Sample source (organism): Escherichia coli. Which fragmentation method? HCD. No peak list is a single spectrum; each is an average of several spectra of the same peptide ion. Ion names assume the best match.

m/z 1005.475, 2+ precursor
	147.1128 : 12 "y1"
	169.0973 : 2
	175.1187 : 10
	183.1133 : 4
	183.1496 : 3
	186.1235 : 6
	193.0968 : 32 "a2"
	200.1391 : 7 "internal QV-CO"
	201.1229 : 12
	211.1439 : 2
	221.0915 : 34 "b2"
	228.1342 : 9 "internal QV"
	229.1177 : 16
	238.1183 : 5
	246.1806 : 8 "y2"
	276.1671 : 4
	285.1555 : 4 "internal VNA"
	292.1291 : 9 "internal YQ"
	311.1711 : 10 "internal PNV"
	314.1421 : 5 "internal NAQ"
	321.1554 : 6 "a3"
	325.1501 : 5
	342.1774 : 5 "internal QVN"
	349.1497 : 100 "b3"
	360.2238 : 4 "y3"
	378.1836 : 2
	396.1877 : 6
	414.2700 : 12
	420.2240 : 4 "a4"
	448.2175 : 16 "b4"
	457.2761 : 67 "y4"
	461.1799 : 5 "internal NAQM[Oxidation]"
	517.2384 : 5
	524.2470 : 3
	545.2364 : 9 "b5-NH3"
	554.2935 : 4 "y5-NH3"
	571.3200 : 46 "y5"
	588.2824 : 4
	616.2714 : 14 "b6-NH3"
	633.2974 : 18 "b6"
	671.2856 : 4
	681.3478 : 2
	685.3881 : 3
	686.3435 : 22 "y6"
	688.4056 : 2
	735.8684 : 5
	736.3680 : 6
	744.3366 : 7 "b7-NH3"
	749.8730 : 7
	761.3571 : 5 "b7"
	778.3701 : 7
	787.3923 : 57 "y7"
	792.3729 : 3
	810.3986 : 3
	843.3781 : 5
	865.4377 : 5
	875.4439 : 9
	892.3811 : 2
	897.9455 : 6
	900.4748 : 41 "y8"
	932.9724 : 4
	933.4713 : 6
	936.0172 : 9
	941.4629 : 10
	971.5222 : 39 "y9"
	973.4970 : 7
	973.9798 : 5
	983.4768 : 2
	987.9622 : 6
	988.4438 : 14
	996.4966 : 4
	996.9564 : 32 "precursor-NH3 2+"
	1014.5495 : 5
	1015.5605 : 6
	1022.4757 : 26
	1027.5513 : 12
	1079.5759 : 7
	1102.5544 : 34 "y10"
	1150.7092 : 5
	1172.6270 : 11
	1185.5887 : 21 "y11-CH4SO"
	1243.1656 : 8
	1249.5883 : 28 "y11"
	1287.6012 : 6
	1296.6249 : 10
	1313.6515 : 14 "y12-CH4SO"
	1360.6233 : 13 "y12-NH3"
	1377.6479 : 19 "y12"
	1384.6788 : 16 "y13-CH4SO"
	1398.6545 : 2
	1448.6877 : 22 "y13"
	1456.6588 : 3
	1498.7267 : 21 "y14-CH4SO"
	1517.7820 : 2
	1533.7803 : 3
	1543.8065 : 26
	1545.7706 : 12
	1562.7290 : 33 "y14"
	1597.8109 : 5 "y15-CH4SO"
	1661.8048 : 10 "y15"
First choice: GYQVNAQM[Oxidation]MALTDNPNVK
ID confidence: 0.90
Could also be: GYQVNAQMM[Oxidation]ALTDNPNVK [0.05]
The fragments leave the site open.
Calculated monoisotopic mass: 2008.9346 Da
Matched intensity: 70%
Protein match: Ornithine carbamoyltransferase subunit F (argF, P06960)
Position in protein: 253-270
Taxon: Escherichia coli
Stretches of unproven order: G1-Y2